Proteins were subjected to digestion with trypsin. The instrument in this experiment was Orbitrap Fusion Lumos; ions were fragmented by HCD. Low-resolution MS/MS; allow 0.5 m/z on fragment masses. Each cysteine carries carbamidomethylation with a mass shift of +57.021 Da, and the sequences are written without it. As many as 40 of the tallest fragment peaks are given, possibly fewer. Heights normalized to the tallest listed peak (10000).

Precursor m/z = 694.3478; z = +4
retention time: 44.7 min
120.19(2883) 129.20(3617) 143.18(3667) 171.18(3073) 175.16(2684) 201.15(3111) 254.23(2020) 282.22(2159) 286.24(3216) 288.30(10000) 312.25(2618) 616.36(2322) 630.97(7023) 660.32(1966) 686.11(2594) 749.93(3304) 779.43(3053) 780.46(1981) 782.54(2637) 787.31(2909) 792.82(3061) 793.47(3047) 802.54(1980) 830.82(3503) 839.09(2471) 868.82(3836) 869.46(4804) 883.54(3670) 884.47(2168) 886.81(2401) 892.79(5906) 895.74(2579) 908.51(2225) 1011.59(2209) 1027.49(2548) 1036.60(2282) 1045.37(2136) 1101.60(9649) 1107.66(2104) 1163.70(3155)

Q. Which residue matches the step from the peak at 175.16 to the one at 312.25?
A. The interval measures 137.09 and matches histidine (H), residue mass 137.06.

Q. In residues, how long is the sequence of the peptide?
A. Number of residues: 25.

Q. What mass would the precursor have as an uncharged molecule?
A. Evaluating 4 × (m/z − 1.00728) gives 2773.362 Da.

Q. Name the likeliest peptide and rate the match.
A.
1. VADIESAGNKLIEDGNHQSELIEHR, very strong, 99%

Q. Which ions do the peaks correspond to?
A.
  143.18 a2
  171.18 b2
  175.16 y1
  286.24 b3
  312.25 y2
  660.32 y11^2 or b19^3
  749.93 y20^3
  782.54 y13^2
  792.82 y21^3
  830.82 y22^3
  839.09 y14^2
  868.82 y23^3
  883.54 y7
  884.47 y7 M+1
  892.79 y24^3
  895.74 y15^2
  1011.59 y8
  1045.37 y18^2

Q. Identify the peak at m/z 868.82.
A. The ion y23^3 accounts for m/z 868.82: the last 23 residues (DIESAGNKLIEDGNHQSELIEHR), charge 3+.